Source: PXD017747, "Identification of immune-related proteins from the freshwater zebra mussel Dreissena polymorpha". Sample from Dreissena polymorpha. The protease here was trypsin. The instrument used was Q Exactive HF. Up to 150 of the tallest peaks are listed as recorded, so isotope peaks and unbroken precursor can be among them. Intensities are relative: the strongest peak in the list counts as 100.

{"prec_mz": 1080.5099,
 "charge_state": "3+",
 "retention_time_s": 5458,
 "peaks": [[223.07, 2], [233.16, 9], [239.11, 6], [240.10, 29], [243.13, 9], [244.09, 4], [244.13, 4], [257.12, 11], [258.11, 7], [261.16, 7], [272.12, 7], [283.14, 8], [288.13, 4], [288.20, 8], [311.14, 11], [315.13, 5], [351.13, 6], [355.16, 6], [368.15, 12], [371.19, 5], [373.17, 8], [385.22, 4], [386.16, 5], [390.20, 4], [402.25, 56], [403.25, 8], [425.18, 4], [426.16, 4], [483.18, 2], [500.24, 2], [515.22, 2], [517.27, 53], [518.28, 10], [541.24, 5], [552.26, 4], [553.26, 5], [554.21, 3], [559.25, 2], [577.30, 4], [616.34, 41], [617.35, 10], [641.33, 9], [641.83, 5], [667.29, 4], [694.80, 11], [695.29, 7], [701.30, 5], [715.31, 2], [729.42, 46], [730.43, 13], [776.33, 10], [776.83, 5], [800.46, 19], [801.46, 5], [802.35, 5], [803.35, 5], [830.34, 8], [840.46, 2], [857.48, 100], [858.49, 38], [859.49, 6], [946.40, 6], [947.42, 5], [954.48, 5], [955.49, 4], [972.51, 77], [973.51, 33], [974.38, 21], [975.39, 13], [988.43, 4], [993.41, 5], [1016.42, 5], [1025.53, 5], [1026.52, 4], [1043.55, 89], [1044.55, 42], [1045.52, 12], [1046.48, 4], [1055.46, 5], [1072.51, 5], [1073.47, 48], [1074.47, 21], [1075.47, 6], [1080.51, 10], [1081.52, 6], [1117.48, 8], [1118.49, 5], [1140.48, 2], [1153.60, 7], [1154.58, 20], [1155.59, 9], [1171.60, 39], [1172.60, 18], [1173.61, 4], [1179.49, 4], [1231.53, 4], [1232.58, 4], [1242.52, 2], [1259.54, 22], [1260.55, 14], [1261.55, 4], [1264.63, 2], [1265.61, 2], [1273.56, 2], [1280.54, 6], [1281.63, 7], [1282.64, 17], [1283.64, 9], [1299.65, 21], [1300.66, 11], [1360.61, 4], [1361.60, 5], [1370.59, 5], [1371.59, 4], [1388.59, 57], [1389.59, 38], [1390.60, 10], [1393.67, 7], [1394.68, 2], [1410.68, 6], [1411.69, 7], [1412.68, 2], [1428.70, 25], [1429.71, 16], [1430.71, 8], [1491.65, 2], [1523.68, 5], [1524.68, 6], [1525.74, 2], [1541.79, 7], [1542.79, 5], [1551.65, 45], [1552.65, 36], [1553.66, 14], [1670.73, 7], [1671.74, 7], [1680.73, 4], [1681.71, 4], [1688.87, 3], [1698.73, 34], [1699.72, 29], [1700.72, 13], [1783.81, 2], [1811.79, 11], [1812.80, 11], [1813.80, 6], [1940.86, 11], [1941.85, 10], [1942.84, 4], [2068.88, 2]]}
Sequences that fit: {"DGVTWYDHVWEYFIEQQADGALVDNLR": "99%"}
Modified residues: none; Theoretical neutral mass: 3238.4996 Da; Error: +2.6 ppm; Backbone bonds with an ion: 20 of 26; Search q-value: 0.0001; From protein: Vitellogenin domain-containing protein (DPMN_192633, A0A9D4BFA6); Taxon: Dreissena polymorpha; Observed mass: 3238.508 Da; Residues whose order the peaks leave open: D1-V3, Y6-V9, L26-R27
Fragment assignments:
857.48 y8
1043.55 y10
972.51 y9
1388.59 b11
402.25 y3
517.27 y4
1073.47 b9
729.42 y6
1551.65 b12
1044.55 y10 isotope
616.34 y5
1171.60 y11
858.49 y8 isotope
1389.59 b11 isotope
1552.65 b12 isotope
1698.73 b13
973.51 y9 isotope
1699.72 b13 isotope
240.10 internal EQ-H2O
1428.70 y13
1259.54 b10
1074.47 b9 isotope
1299.65 y12
1154.58 y11-NH3
800.46 y7
1172.60 y11 isotope
1282.64 y12-NH3
1429.71 y13 isotope
1260.55 b10 isotope
1553.66 b12 2nd isotope
730.43 y6 isotope
1700.72 b13 2nd isotope
368.15 internal EQQ-H2O
1812.80 b14 isotope
694.80 b11^2
1811.79 b14
257.12 internal QQ
1300.66 y12 isotope
311.14 internal YF
1940.86 b15
518.28 y4 isotope
1080.51 precursor^3
1941.85 b15 isotope
776.33 b12^2
617.35 y5 isotope
1390.60 b11 2nd isotope
1283.64 y12-NH3 isotope
1155.59 y11-NH3 isotope
233.16 internal FI-CO
641.33 y12-H2O^2
243.13 internal IE
403.25 y3 isotope
288.20 y2
373.17 b4
283.14 internal YF-CO
1430.71 y13 2nd isotope
258.11 internal EQ
1671.74 a13 isotope
1670.73 a13
1541.79 y14
1153.60 y11-H2O
261.16 internal FI
272.12 b3
1075.47 b9 2nd isotope
859.49 y8 2nd isotope
1524.68 b26-NH3^2
355.16 b4-H2O
1813.80 b14 2nd isotope
776.83 b12^2 isotope
371.19 internal IEQ
1025.53 y10-H2O
641.83 y12-H2O^2 isotope
553.26 internal EYFI
1055.46 b9-H2O
386.16 internal EQQ
541.24 b5-H2O
315.13 internal QAD
1542.79 y14 isotope
288.13 internal TW
1942.84 b15 2nd isotope
244.13 a3
577.30 y11-H2O^2
390.20 internal FIE
1026.52 y10-NH3
1261.55 b10 2nd isotope
244.09 internal ADG
1173.61 y11 2nd isotope
385.22 y3-NH3
552.26 internal HVWE
1688.87 y15
515.22 internal YDHV
840.46 y8-NH3
1783.81 a14
559.25 b5
500.24 y4-NH3